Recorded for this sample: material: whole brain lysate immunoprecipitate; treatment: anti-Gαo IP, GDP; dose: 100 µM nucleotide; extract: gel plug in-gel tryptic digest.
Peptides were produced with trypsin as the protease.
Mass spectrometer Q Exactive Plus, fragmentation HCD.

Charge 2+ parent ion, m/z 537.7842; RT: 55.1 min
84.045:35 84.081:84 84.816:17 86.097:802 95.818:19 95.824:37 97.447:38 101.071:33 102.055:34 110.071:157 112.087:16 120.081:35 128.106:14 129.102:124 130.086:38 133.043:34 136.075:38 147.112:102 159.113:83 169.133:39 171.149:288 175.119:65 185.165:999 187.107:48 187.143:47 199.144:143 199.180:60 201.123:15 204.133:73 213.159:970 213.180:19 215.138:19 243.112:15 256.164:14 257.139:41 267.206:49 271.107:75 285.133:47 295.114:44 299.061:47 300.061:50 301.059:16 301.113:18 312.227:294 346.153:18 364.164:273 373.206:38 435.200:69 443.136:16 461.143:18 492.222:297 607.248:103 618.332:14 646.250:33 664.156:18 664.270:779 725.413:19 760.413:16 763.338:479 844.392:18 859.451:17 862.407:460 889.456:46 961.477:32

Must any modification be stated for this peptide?
Yes. Present: carbamidomethylation on C9.

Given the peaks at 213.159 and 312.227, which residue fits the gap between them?
The two peaks differ by 99.068; this matches valine (V), residue mass 99.068.

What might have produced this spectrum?
LVVVGDGAC[Carbamidomethyl]GK
Probability: 99%

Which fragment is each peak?
  84.081 imm(K-NH3)
  86.097 imm(L/I)
  129.102 y1-H2O
  130.086 y1-NH3
  133.043 imm(C(cam))
  147.112 y1
  171.149 int. VV-CO
  185.165 a2
  187.107 y2-NH3
  199.144 int. VV
  204.133 y2
  213.159 b2
  256.164 int. VVG
  301.113 int. GDGA
  312.227 b3
  346.153 y3-H2O
  364.164 y3
  435.200 y4
  492.222 y5
  607.248 y6
  664.270 y7
  763.338 y8
  844.392 y9-H2O
  862.407 y9
  961.477 y10

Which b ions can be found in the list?
b2 and b3.

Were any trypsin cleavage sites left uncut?
The peptide contains none.

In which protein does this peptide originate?
Rho-related GTP-binding protein RhoB (Rhob, P62746), residues 8 to 18.